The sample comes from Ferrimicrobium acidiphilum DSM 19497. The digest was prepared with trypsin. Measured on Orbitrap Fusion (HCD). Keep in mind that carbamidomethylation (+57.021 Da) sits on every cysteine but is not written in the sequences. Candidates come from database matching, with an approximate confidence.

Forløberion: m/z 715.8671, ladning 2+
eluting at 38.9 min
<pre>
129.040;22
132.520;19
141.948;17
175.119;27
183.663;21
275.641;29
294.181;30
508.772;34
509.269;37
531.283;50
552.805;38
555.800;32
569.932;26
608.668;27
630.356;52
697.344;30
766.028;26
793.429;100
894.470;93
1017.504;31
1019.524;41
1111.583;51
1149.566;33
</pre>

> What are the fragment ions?
175.119: y1 | 531.283: y4 | 552.805: y9^2+ | 630.356: y5 | 793.429: y6 | 894.470: y7

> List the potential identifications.
[-17.0265]-QQSPLTYVEQVR, 0.99

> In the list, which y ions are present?
y1, y4, y5, y6, y7 and y9.